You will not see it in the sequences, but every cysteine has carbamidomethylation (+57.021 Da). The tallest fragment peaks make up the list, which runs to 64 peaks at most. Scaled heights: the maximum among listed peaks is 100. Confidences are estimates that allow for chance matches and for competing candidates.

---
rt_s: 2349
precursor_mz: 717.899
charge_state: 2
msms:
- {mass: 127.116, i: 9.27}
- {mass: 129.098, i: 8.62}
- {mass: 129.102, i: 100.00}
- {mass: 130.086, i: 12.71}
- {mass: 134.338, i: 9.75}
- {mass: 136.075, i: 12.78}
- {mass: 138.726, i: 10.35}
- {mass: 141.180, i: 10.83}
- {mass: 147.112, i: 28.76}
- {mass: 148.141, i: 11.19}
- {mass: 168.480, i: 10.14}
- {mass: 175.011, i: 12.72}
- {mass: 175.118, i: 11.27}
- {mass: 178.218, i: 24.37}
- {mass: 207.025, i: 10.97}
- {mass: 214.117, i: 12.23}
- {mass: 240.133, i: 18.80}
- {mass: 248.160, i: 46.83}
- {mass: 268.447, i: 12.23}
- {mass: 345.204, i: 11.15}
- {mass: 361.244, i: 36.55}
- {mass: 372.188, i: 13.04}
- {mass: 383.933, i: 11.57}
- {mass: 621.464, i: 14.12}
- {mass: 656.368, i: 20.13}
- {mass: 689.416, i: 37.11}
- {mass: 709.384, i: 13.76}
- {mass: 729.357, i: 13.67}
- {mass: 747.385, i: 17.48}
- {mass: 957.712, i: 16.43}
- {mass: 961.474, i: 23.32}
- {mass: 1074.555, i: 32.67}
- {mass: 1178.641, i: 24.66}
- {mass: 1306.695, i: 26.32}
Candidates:
* KQDNFLSQILTK (very high, 99%)
Mods: none
Elemental formula: C64H107N17O20
Theoretical neutral mass: 1433.7878 Da
Backbone bonds with an ion: 8 of 11
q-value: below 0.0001
Protein's organism: Flavobacterium johnsoniae
Measured neutral mass: 1433.783 Da
Explained peaks: 129.102 = y1-H2O, 130.086 = y1-NH3, 147.112 = y1, 240.133 = b2-NH3, 248.160 = y2, 361.244 = y3, 372.188 = b3, 689.416 = y6, 709.384 = precursor-NH3++, 729.357 = b6-NH3, 961.474 = b8, 1074.555 = b9, 1178.641 = y10, 1306.695 = y11

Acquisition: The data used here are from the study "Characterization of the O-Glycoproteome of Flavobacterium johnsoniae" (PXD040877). The sample was obtained from Flavobacterium johnsoniae UW101. Sample conditions: strain: UW101; extract: SDS-PAGE gel bands, trypsin digest. Protease: trypsin. Acquired on Orbitrap Fusion Lumos.